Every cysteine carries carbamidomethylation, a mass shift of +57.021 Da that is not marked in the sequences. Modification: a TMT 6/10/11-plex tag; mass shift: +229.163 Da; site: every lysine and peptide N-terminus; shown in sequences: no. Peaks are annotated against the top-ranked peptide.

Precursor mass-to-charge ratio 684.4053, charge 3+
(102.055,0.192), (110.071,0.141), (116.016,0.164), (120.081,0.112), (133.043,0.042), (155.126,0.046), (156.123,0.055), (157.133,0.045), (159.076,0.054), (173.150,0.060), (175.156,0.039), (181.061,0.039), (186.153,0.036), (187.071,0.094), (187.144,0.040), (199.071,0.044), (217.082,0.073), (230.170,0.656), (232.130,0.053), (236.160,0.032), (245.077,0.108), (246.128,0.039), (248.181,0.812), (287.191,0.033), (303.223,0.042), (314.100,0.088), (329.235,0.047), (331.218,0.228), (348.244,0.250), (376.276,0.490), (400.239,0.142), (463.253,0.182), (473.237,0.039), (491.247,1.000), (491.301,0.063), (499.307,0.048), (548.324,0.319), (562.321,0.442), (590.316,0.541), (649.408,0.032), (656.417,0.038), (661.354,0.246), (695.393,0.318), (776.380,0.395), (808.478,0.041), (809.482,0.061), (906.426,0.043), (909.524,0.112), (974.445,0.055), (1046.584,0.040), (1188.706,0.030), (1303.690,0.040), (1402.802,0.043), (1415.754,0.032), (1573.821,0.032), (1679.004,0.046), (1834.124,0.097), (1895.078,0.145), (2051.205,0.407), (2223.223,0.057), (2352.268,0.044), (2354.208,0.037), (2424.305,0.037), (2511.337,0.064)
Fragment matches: {"imm. E": 102.055, "whole tag": 230.170, "b1": 329.235, "y1": 376.276, "y4": 649.408, "b6": 1188.706, "b8": 1402.802, "prec": 2051.205}
First choice: VMIKEEVDSSVK, probability 0.90
Share of listed intensity explained: 20%
Bond coverage: 4 of 11
Taxon: Homo sapiens
Measured neutral mass: 2050.194 Da
Order not fixed by the main ion series: M2-E6, V7-D8, S9-V11

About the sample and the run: Sample: Homo sapiens. Sample conditions: material: esophageal biopsy; multiplexed: Barrett's esophagus, paired adjacent normal and non-Barrett's control biopsies. The peptides result from digestion with trypsin. Data acquired on Q Exactive HF-X. These are deconvoluted peaks, so an ion of higher charge, the precursor included, can appear at its 1+ m/z.